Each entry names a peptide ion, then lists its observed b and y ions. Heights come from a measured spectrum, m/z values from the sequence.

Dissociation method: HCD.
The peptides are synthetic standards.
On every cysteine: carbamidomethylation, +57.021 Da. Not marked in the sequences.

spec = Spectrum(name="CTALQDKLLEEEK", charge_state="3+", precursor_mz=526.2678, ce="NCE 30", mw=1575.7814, mz=[147.11, 262.09, 276.16, 324.17, 333.12, 380.71, 405.20, 444.76, 446.21, 465.74, 502.27, 522.28, 534.24, 566.30, 574.27, 586.80, 622.84, 647.32, 658.36, 689.29, 708.88, 760.41, 817.39, 888.50, 930.47, 1003.53, 1131.59], i=[19, 21, 25, 1, 15, 1, 9, 7, 5, 1, 8, 1, 23, 18, 3, 1, 45, 38, 100, 4, 45, 29, 4, 7, 5, 14, 6], label=["y1", "b2", "y2", "y5^2", "b3", "y6^2", "y3", "y7^2", "b4", "b8^2", "y8^2", "b9^2", "y4", "y9^2", "b5", "b10^2", "y10^2", "y5", "y11^2", "b6", "y12^2", "y6", "b7", "y7", "b8", "y8", "y9"])

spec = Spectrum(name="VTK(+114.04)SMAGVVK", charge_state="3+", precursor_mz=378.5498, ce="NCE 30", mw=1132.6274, mz=[147.11, 173.13, 201.12, 237.16, 246.18, 331.17, 345.25, 402.27, 467.26, 473.31, 517.79, 604.35, 691.38, 732.37, 789.39], i=[82, 59, 46, 4, 97, 5, 11, 79, 9, 100, 8, 27, 91, 3, 5], label=["y1", "y3^2", "b2", "y5^2", "y2", "b5^2", "y3", "y4", "y8^2", "y5", "y9^2", "y6", "y7", "b6", "b7"])

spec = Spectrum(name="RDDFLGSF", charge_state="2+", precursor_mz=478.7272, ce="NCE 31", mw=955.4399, mz=[166.09, 253.12, 272.14, 310.14, 387.16, 534.23, 647.31, 704.34, 791.37], i=[100, 29, 4, 3, 45, 67, 47, 65, 34], label=["y1", "y2", "b2", "y3", "b3", "b4", "b5", "b6", "b7"])

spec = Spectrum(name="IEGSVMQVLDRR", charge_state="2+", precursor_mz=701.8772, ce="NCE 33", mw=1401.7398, mz=[175.12, 243.13, 300.16, 331.22, 387.19, 459.25, 580.81, 645.34, 745.35, 1072.53, 1228.64], i=[38, 25, 19, 100, 6, 6, 75, 19, 6, 12, 6], label=["y1", "b2", "b3", "y2", "b4", "y7^2", "y10^2", "y11^2", "b7", "b10", "b11"])

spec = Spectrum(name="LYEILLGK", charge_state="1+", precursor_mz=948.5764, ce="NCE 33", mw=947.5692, mz=[147.11, 204.13, 277.15, 317.22, 406.20, 430.30, 519.28, 543.39, 632.37, 672.43, 745.45, 835.49], i=[4, 17, 31, 29, 100, 28, 73, 10, 30, 8, 5, 3], label=["y1", "y2", "b2", "y3", "b3", "y4", "b4", "y5", "b5", "y6", "b6", "y7"])